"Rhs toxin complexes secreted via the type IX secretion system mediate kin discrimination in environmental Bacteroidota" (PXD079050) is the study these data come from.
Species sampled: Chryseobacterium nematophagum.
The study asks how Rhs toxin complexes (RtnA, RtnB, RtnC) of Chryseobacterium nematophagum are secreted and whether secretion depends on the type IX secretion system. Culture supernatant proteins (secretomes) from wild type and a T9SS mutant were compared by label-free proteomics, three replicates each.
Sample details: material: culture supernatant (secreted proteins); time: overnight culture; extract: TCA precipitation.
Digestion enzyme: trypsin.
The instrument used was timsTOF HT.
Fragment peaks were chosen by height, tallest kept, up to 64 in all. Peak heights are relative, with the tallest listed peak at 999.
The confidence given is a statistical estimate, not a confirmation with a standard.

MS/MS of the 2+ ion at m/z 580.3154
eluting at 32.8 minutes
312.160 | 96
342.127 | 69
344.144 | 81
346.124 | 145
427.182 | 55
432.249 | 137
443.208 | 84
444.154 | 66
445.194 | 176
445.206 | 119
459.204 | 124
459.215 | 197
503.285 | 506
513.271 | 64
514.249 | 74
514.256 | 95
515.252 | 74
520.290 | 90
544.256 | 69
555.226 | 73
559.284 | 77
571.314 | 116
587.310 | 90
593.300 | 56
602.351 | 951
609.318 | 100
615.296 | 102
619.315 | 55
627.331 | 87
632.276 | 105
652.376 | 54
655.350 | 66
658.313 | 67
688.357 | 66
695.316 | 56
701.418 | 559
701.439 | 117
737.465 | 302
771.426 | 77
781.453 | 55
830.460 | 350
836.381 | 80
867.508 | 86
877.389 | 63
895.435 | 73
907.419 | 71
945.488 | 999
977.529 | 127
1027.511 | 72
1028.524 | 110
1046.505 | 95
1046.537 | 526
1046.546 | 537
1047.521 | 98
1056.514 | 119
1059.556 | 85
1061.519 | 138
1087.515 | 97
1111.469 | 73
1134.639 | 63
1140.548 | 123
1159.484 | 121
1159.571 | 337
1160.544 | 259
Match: ITDEVVALDGK
Confidence: 99%
PTMs: none
Molecular formula: C50H86N12O19
Theoretical neutral mass: 1158.6132 Da
Error: +2.6 ppm
Matched intensity: 47%
Bonds covered: 7 of 10
Precursor neutral mass: 1158.616 Da
Residues the ladder does not order: L8-K11
Fragment assignments: y4 (432.249), y5 +A (503.285), y6 +V (602.351), y7 +V (701.418), y8 +E (830.460), y9 +D (945.488), y10 +T (1046.537), b4 (459.204), y10-H2O (1028.524), precursor-H2O++ (571.314), int(DEV) (344.144), int(TDE) (346.124), int(TDEV) (445.194)